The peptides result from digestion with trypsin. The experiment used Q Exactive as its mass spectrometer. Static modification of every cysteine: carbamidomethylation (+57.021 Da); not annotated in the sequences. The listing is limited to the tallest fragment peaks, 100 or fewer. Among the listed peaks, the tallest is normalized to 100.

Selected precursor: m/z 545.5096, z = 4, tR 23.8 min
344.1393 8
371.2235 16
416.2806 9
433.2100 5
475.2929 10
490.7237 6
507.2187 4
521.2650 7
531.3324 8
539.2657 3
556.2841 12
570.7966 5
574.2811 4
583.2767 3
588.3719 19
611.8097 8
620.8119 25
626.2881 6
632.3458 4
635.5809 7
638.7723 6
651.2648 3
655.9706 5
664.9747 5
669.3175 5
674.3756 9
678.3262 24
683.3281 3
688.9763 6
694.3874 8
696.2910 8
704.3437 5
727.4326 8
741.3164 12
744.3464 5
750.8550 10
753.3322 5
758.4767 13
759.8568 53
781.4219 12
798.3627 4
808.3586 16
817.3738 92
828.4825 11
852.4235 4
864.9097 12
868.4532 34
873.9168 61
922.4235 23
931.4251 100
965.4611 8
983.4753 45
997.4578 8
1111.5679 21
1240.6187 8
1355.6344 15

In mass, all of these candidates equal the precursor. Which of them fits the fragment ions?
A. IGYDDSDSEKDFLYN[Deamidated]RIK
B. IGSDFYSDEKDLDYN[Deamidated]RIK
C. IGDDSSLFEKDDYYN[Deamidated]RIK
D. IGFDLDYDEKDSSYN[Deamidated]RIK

Choice D (IGFDLDYDEKDSSYN[Deamidated]RIK).

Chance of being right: 95%
Peak assignments:
- y15 2+, 931.4251
- y13 2+, 817.3738
- y14 2+, 873.9168
- y12 2+, 759.8568
- y8, 983.4753
- y7, 868.4532
- y10 2+, 620.8119
- y11 2+, 678.3262
- y15-H2O 2+, 922.4235
- y9, 1111.5679
- y13-H2O 2+, 808.3586
- y11, 1355.6344
- y14-H2O 2+, 864.9097
- y6, 781.4219
- y9 2+, 556.2841
- y12-H2O 2+, 750.8550
- y4, 531.3324
- y10-H2O 2+, 611.8097
- y10, 1240.6187
- y8-H2O, 965.4611
- y5, 694.3874
- b4, 433.2100
- y11-H2O 2+, 669.3175